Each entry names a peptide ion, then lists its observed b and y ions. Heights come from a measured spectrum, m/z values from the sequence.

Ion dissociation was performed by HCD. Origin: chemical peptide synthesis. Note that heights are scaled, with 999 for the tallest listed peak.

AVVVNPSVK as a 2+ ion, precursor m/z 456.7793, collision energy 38
147.113 200 y1
171.113 519 b2
246.181 150 y2
270.181 80 b3
333.213 130 y3
369.250 60 b4
430.266 999 y4
544.309 360 y5
643.377 330 y6
742.446 360 y7

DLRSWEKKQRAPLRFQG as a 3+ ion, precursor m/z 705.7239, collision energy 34
204.098 190 y2
229.118 285 b2
351.166 95 y3
385.219 143 b3
472.251 95 b4
472.775 143 y8++
522.285 143 b8++
586.315 143 b9++
664.365 285 b10++
664.899 857 y11++
717.404 619 y6
729.420 428 y12++
787.373 476 b6
788.441 714 y7
804.952 190 b13++
822.460 333 y13++
865.976 999 y14++
915.468 238 b7

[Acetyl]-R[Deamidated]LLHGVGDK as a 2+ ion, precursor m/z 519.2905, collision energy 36
147.113 350 y1
200.103 689 b1
262.140 110 y2
306.659 480 y6++
313.187 190 b2
319.161 300 y3
363.201 150 y7++
418.230 190 y4
419.743 220 y8++
475.251 929 y5
563.330 30 b4
612.310 999 y6
620.352 30 b5
725.394 470 y7
838.478 509 y8

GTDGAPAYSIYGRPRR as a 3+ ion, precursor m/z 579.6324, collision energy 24
159.076 40 b2
175.119 20 y1
274.103 20 b3
331.125 10 b4
402.162 80 b5
584.323 20 y9++
619.841 30 y10++
668.368 999 y11++
703.886 50 y12++
732.397 150 y13++
789.910 230 y14++

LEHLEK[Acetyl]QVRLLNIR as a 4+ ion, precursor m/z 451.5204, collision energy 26
175.119 80 y1
243.134 60 b2
288.203 90 y2
311.663 30 b5++
380.193 300 b3
392.556 100 b9+++
392.761 210 y6++
394.587 100 y9+++
396.716 120 b6++
402.246 260 y3
442.295 679 y7++
460.745 20 b7++
475.296 80 y11+++
493.277 110 b4
506.325 949 y8++
520.983 480 y12+++
563.997 999 y13+++
588.330 180 b9++
591.378 440 y9++
622.320 120 b5
644.872 160 b10++
655.899 500 y10++
701.414 20 b11++
712.441 629 y11++
758.436 40 b12++
792.425 90 b6

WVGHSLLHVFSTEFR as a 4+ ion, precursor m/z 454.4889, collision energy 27
175.119 60 y1
276.642 30 y4++
286.155 40 b2
310.836 20 b8+++
322.187 539 y2
393.693 50 y6++
451.230 250 y3
465.751 300 b8++
491.593 180 y12+++
510.600 280 y13+++
511.756 100 y8++
515.285 110 b9++
543.623 539 y14+++
552.278 310 y4
568.298 80 y9++
588.819 30 b10++
624.840 50 y10++
632.335 20 b11++
639.310 999 y5
668.356 210 y11++
736.886 20 y12++
765.397 60 y13++
786.378 809 y6
793.436 80 b7
885.446 170 y7
1022.505 20 y8

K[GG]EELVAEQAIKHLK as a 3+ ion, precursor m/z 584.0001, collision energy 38
147.113 529 y1
260.197 400 y2
319.721 50 y5++
355.240 80 y6++
372.188 430 b2
397.256 999 y3
419.269 80 y7++
483.790 70 y8++
501.230 340 b3
519.309 210 y9++
525.351 679 y4
568.843 100 y10++
614.314 619 b4
638.435 440 y5
677.372 50 b11++
689.906 210 y12++
709.472 739 y6
713.383 529 b5
745.902 60 b12++
754.428 180 y13++
784.420 380 b6
837.531 250 y7
913.463 150 b7
966.573 330 y8
1037.610 609 y9
1136.679 170 y10

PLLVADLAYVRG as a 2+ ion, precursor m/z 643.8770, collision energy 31
211.144 999 b2
232.140 40 y2
324.228 679 b3
331.209 30 y3
423.297 180 b4
494.272 80 y4
494.334 50 b5
565.309 180 y5
609.361 70 b6
678.393 260 y6
793.420 330 y7
864.457 889 y8
963.526 759 y9
1076.610 679 y10
1189.694 140 y11

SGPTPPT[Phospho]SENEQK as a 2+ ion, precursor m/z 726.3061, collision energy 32
147.113 40 y1
242.114 120 b3
275.171 50 y2
343.161 180 b4
404.214 10 y3
440.214 30 b5
518.257 40 y4
555.229 999 y9++
647.299 30 y5
654.279 40 y11++
682.790 20 y12++
734.332 110 y6
1109.451 539 y9
1210.499 20 y10

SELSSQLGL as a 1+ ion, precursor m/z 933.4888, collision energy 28
189.123 190 y2
217.082 430 b2
302.207 330 y3
330.166 759 b3
417.198 500 b4
430.266 310 y4
632.289 869 b6
745.373 999 b7

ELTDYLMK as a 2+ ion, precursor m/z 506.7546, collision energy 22
147.113 390 y1
243.134 180 b2
278.153 430 y2
385.691 699 y6++
391.237 320 y3
442.233 20 y7++
554.301 390 y4
669.328 539 y5
735.356 10 b6
770.375 999 y6
883.459 30 y7